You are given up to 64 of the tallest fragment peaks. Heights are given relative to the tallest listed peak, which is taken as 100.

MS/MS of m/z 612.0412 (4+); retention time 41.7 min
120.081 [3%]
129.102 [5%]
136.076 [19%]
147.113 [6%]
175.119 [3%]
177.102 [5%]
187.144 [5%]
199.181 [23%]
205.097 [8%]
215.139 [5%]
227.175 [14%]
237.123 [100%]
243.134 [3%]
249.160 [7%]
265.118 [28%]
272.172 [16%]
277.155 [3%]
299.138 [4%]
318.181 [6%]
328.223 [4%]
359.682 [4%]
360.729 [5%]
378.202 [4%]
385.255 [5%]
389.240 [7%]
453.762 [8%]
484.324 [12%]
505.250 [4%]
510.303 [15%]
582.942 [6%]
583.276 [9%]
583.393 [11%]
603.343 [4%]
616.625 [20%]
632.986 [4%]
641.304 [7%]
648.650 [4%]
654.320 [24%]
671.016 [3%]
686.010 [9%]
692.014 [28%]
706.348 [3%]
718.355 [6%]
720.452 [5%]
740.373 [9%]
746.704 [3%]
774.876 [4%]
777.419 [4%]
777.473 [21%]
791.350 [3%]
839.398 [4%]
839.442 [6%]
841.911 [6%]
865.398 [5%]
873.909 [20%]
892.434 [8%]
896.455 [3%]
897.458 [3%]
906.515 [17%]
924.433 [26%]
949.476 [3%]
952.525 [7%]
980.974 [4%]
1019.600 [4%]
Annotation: -
Best hit: no reliable match

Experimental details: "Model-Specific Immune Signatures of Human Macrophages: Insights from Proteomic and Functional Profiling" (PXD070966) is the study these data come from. The sample was taken from Homo sapiens. The sample: material: PBMC-derived macrophages; treatment: IFN-gamma; dose: 10 ng/mL; time: 48 h; medium: RPMI-1640 with 5% human serum and M-CSF. Digest: trypsin. Which instrument and fragmentation? Orbitrap Exploris 480 and HCD.